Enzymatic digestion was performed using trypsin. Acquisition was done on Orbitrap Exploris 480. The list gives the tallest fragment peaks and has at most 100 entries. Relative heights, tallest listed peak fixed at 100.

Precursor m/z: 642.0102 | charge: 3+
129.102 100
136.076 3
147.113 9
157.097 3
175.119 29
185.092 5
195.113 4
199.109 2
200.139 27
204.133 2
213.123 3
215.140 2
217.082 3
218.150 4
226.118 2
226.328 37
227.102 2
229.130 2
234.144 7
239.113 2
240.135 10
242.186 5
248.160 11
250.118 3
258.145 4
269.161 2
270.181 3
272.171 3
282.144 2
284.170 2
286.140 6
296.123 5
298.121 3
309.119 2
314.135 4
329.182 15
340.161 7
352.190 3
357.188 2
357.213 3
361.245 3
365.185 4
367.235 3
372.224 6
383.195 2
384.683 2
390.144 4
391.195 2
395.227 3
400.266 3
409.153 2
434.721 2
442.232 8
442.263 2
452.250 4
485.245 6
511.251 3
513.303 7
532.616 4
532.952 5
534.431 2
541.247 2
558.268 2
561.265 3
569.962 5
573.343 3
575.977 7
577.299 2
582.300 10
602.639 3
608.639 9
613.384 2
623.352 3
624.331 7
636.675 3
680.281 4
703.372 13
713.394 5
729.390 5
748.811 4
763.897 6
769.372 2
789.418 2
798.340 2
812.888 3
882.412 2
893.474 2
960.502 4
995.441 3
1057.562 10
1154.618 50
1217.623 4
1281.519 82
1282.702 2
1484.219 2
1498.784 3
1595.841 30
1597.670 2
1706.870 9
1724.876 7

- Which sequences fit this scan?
  AKEPSEKPPEKPSKSER (99%)

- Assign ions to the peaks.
  175.119 y1, 200.139 b2, 296.123 internal EPS-H2O, 314.135 internal EPS, 329.182 b3, 352.190 y6++, 391.195 y3, 442.232 internal KEPS, 452.250 internal EKPP, 532.616 y14+++, 532.952 y14+++ isotope, 703.372 y6, 789.418 y14-H2O++, 960.502 y8, 1057.562 y9, 1154.618 y10, 1282.702 y11, 1498.784 y13, 1595.841 y14, 1706.870 y15-H2O, 1724.876 y15